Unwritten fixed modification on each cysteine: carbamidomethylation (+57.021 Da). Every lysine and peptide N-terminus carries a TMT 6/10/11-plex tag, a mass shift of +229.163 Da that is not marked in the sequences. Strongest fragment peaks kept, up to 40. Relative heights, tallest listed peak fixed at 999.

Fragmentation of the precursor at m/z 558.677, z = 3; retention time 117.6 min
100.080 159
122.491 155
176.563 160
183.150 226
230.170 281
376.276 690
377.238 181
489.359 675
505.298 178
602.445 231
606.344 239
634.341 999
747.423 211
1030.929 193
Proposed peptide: FQELLDPLLK
Certainty: almost certain, 99%
Mods: only the fixed ones
Formula: C74[13C]8H134N14[15N]2O20
Bond coverage: 7 of 9
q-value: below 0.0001
Protein match: Spectrin beta chain (sptbn1, A0AB13A3L2)
Location: 1388-1397
Taxon: Danio rerio
Neutral mass: 1673.009 Da
Fragment ions: {"b3": 634.34, "y1": 376.28, "y2": 489.36, "tag ion": 230.17, "a3": 606.34, "y3": 602.45, "b4": 747.42, "b1": 377.24, "b2": 505.30}

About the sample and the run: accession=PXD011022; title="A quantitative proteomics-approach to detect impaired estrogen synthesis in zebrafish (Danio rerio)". The sample was prepared from Danio rerio. Experimental condition: material: testis; time: 21 days exposure. Proteolytic enzyme: trypsin. Mass spectrometer: Q Exactive.